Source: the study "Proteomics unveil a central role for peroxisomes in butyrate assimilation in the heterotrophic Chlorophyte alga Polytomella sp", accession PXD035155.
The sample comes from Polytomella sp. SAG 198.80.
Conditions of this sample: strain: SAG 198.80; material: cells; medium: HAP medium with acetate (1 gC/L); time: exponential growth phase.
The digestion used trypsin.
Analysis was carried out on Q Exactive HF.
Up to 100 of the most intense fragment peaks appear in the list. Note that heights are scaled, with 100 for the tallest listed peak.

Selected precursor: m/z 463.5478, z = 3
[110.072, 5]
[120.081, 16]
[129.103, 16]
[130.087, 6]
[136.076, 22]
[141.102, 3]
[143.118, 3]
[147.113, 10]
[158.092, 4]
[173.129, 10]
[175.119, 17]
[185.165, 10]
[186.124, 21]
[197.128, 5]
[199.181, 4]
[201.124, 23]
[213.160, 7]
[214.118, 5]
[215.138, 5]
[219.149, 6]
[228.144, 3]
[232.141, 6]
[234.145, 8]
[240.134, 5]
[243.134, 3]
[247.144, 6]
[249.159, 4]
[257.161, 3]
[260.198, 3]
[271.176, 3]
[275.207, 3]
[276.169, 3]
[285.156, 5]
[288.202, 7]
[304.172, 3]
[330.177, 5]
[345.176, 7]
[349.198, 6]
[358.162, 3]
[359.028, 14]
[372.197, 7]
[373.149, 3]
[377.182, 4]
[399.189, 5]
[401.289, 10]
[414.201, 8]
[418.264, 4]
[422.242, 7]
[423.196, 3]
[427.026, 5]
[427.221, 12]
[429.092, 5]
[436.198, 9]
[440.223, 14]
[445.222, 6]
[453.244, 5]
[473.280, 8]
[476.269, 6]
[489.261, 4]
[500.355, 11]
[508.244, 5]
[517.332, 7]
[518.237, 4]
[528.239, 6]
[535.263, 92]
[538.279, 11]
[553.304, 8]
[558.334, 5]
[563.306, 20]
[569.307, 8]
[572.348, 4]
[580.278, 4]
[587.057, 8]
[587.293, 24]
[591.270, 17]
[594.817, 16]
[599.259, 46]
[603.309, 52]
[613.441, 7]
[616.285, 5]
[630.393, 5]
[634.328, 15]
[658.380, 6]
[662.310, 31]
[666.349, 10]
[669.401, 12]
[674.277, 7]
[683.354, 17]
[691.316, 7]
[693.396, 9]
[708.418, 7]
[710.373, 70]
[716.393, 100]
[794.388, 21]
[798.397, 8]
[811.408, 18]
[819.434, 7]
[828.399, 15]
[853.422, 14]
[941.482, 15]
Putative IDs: {"NGLENYVYNM[Oxidation]R": 0.90}
PTMs: oxidation on M10
Molecular formula: C59H89N17O20S
Calculated mass: 1387.6190 Da
Precursor mass error: +1.8 ppm
Bonds covered: 7 of 10
Order taken from the database: N1-L3, N9-M10
Fragment ions: 136.076 (imm. Y) | 158.092 (y1-NH3) | 175.119 (y1) | 257.161 (a3) | 285.156 (b3) | 372.197 (y3-CH4SO) | 414.201 (b4) | 436.198 (y3) | 528.239 (b5) | 535.263 (y4-CH4SO) | 599.259 (y4) | 634.328 (y5-CH4SO) | 674.277 (b6-NH3) | 691.316 (b6)